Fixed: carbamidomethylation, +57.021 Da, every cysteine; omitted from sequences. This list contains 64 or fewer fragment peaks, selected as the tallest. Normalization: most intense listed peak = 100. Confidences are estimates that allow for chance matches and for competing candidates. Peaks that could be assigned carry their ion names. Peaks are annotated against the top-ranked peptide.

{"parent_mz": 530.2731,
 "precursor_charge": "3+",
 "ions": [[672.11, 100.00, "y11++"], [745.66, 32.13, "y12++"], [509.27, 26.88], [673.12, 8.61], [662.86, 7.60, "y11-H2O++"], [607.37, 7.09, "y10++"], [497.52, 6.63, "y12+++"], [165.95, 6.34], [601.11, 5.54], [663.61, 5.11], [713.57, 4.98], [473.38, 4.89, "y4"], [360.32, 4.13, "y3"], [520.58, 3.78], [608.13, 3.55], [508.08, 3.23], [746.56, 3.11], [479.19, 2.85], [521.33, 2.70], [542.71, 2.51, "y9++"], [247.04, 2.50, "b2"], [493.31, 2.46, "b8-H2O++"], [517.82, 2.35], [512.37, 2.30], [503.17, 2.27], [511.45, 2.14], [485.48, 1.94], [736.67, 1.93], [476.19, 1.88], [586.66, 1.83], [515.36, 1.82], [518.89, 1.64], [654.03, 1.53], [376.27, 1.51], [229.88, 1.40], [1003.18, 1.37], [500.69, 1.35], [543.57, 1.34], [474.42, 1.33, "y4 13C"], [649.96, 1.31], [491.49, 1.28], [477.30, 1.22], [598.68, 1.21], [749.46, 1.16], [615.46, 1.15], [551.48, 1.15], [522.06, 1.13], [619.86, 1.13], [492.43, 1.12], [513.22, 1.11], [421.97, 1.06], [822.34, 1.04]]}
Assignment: VM[Oxidation]EETFSYLLGRK
Confidence: 99%
Lower-ranked matches: none close
Modifications: oxidation on M2; Monoisotopic mass: 1587.7967 Da; Mass error: +0.5 ppm; Explained intensity: 59%; From protein: Arginase-1 (Arg1, Q61176); Residues: 211-223; Taxon: Mus musculus; Neutral mass: 1587.797 Da; Order taken from the database: T5-L9, G11-K13

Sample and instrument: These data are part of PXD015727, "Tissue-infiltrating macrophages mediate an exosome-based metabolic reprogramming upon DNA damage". Organism: Mus musculus. Serum-free BMDM media (24 h) concentrated with Amicon filters, 10% SDS-PAGE, lane cut into 16 slices, in-gel trypsin digestion; nLC-ESI-MS/MS on LTQ-Orbitrap XL with Easy nLC, C18 Reprosil column, water-acetonitrile gradient. Experimental condition: run type: fraction series; material: bone marrow-derived macrophage conditioned medium; medium: serum-free medium; time: 24 hours culture; extract: SDS-PAGE gel slices, in-gel trypsin digest. The digest was prepared with trypsin. Fragments were measured at unit resolution, so match them within 0.5 m/z.